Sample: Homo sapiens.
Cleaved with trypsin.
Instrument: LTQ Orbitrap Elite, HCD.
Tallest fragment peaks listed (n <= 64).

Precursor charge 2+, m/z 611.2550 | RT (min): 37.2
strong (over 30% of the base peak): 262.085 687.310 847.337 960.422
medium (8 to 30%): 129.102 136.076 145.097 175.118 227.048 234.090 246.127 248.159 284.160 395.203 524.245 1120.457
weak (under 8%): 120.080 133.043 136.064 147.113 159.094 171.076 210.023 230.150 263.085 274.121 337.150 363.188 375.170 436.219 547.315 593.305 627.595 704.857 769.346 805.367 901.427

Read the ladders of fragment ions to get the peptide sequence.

The precursor ion (m/z 611.2550, charge 2+) has a neutral mass of 1220.495 Da.

y ions: C-terminus first, starting mass water plus a proton (19.018):
y1 175.118: +156.100 = R
y3 395.203: +220.085 = perhaps G + Y (order unknown)
y4 524.245: +129.042 = E
y5 687.310: +163.065 = Y
y6 847.337: +160.027 = C(+57.02)
y7 960.422: +113.085 = L/I
y8 1120.457: +160.035 = C(+57.02)
Interval from the last y ion to the full peptide (MH+): 101.05 = T

Beginning at a proton (1.007), read the b ions from the N-terminus:
b2 262.085: +261.078 = perhaps C(+57.02) + T, or M(+15.99) + N (order unknown)
b3 375.170: +113.085 = L/I

Partial sequence: TC(+57.02)LC(+57.02)YE[220.085 Da]R. L = Leu or Ile.

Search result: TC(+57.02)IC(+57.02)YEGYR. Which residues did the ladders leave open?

220.085 = GY (calculated 220.085)
Total: 1220.495 Da calculated, 1220.495 Da from the precursor.

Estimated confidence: very high, 99%
Peak identities: 133.043: imm C(cam), 136.076: imm Y, 175.118: y1, 234.090: a2, 246.127: internal C(+57.02)I-CO, 262.085: b2, 274.121: internal C(+57.02)I, 375.170: b3, 395.203: y3, 524.245: y4, 687.310: y5, 847.337: y6, 960.422: y7, 1120.457: y8